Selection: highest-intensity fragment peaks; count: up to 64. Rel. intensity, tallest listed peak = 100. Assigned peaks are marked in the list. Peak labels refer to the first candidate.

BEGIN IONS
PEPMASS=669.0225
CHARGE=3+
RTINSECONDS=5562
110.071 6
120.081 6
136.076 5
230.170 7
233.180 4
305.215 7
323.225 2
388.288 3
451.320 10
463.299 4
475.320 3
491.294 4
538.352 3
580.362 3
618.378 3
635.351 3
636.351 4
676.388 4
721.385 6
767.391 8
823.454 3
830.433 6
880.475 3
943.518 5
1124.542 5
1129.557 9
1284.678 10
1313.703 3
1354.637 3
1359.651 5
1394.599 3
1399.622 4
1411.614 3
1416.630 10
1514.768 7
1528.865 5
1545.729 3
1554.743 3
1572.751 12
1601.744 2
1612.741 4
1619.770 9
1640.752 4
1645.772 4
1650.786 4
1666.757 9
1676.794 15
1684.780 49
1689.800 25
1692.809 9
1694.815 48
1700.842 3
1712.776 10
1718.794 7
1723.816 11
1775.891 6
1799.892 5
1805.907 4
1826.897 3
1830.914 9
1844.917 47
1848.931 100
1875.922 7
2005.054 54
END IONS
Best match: no reliable match

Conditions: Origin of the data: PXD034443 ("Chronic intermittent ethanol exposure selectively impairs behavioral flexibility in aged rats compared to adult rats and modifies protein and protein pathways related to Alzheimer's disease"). Origin (species): Rattus norvegicus. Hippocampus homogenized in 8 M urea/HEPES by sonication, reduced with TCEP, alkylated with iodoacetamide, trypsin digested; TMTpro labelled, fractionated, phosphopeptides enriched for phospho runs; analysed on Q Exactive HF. Conditions of this sample: material: hippocampus; time: young adult (8 weeks old at start); tmt mix: ethanol gavage and water gavage rats; fraction: 9. Protease used: trypsin. Data acquired on Q Exactive HF.